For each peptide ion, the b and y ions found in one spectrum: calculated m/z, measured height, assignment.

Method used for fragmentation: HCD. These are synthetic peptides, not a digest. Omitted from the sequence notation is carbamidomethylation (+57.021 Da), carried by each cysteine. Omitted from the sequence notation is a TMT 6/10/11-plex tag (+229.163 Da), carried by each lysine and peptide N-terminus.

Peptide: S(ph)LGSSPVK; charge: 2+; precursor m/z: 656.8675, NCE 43
376.276	999	y1
397.169	120	b1
402.245	170	y6^2+
475.344	90	y2
572.397	639	y3
659.429	130	y4
746.461	50	y5
803.482	140	y6
916.567	50	y7

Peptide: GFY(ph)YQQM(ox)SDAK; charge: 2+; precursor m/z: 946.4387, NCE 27
287.192	100	b1
376.276	240	y1
434.260	90	b2
447.313	999	y2
562.340	70	y3
649.372	90	y4
677.290	70	b3
796.407	60	y5
840.353	70	b4
924.466	80	y6
968.412	110	b5
1052.524	40	y7
1096.470	70	b6
1215.588	40	y8
1243.506	20	b7
1330.538	10	b8
1445.565	210	b9
1458.617	10	y9
1516.602	40	b10
1605.686	20	y10

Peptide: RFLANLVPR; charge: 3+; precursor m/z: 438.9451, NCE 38
136.589	10	y2^2+
175.119	400	y1
193.639	220	b1^2+
267.173	80	b2^2+
272.172	699	y2
323.716	80	b3^2+
359.234	90	b4^2+
371.240	330	y3
386.271	40	b1
416.256	999	b5^2+
472.798	539	b6^2+
484.324	320	y4
522.332	210	b7^2+
533.340	10	b2
598.367	350	y5
646.424	30	b3
669.404	250	y6
717.461	50	b4
782.488	70	y7
831.504	210	b5
929.557	70	y8
944.588	80	b6

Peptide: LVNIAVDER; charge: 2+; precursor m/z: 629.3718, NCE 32
175.119	160	y1
304.162	999	y2
343.254	130	b1
419.188	10	y3
442.323	90	b2
556.366	110	b3
589.294	30	y5
669.450	120	b4
702.378	20	y6
740.487	150	b5
816.421	60	y7
839.555	80	b6
915.489	110	y8
954.582	609	b7
1083.625	50	b8

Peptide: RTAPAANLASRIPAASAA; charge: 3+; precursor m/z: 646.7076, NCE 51
161.092	420	y2
193.639	120	b1^2+
244.163	80	b2^2+
279.682	120	b3^2+
328.208	300	b4^2+
363.727	420	b5^2+
386.271	300	b1
399.245	370	b6^2+
422.238	60	y9^2+
456.267	999	b7^2+
487.251	110	y6
487.319	100	b2
512.809	430	b8^2+
548.327	400	b9^2+
558.356	130	b3
591.843	200	b10^2+
642.357	110	y14^2+
655.409	130	b4
669.894	240	b11^2+
726.446	320	b5
756.436	50	y8
797.483	250	b6
810.481	90	b14^2+
843.468	190	y9
911.526	400	b7
914.505	180	y10
1095.647	50	b9

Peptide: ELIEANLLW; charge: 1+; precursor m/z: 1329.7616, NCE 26
359.213	40	b1
472.297	80	b2
585.381	160	b3
714.424	250	b4
785.461	250	b5
899.504	410	b6
1012.588	829	b7
1125.672	999	b8

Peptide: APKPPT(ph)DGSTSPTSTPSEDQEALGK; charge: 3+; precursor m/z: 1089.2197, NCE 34
301.207	470	b1
376.276	230	y1
378.263	270	b3^2+
426.789	40	b4^2+
433.297	669	y2
546.381	370	y3
617.418	410	y4
623.336	190	b7^2+
651.847	290	b8^2+
702.364	90	y11^2+
746.461	200	y5
755.518	659	b3
844.931	160	y14^2+
874.520	450	y6
888.447	60	y15^2+
989.547	290	y7
1031.019	30	b16^2+
1118.589	60	y8
1205.621	120	y9
1302.686	999	b8
1403.722	140	y11
1490.766	120	b10
1591.801	40	y13
1688.854	160	y14

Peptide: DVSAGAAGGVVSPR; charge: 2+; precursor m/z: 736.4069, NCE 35
175.119	130	y1
272.172	230	y2
345.197	999	b1
359.204	110	y3
444.266	370	b2
471.262	10	y11^2+
531.298	280	b3
557.341	20	y5
602.335	160	b4
614.362	30	y6
659.356	170	b5
671.383	100	y7
730.393	240	b6
742.421	140	y8
801.430	140	b7
813.458	70	y9
858.452	70	b8
870.479	220	y10
915.473	330	b9
941.516	160	y11
1014.542	220	b10
1028.548	350	y12
1113.610	100	b11
1127.617	350	y13
1200.642	60	b12

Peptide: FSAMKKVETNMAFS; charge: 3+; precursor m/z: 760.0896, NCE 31
253.118	777	y2
377.239	222	b1
512.307	111	b5^2+
690.936	111	b6^2+
740.470	222	b7^2+
804.991	333	b8^2+
855.515	111	b9^2+
912.536	444	b10^2+
951.515	111	y13^2+
978.057	555	b11^2+
1013.575	999	b12^2+

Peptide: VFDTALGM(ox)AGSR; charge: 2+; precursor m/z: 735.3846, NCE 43
175.119	612	y1
262.151	100	y2
319.172	262	y3
329.239	999	b1
390.210	462	y4
476.307	225	b2
591.334	999	b3
692.382	512	b4
763.419	824	b5
876.503	175	b6
933.524	325	b7

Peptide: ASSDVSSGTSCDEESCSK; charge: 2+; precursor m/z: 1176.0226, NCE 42
301.207	220	b1
376.276	170	y1
388.239	160	b2
463.308	100	y2
475.271	70	b3
590.298	999	b4
623.338	120	y3
689.367	160	b5
710.370	150	y4
776.399	110	b6
839.413	100	y5
863.431	40	b7
920.452	60	b8
968.456	100	y6
1383.590	40	b12

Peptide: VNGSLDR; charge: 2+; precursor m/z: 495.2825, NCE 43
175.119	999	y1
290.146	50	y2
329.239	160	b1
443.282	80	b2
490.262	30	y4
500.303	190	b3
547.283	70	y5
587.335	350	b4
661.326	130	y6
700.419	50	b5
815.446	200	b6

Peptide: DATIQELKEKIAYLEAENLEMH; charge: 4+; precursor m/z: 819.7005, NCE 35
156.077	999	y1
287.117	290	y2
345.197	80	b1
416.160	40	y3
416.234	20	b2
517.282	50	b3
529.244	20	y4
615.375	70	b10^3+
630.366	30	b4
643.287	10	y5
653.069	80	b11^3+
676.748	140	b12^3+
679.408	30	b8^2+
731.103	150	b13^3+
743.930	30	b9^2+
758.425	30	b5
768.798	120	b14^3+
811.812	270	b15^3+
835.491	160	b16^3+
878.505	240	b17^3+
887.467	40	b6
916.519	370	b18^3+
922.558	30	b10^2+
954.214	90	b19^3+
979.100	20	b11^2+
997.228	110	b20^3+
1000.551	10	b7
1014.619	20	b12^2+
1040.908	40	b21^3+
1096.151	20	b13^2+
1152.693	10	b14^2+
1217.214	20	b15^2+
1317.254	10	b17^2+
1374.275	20	b18^2+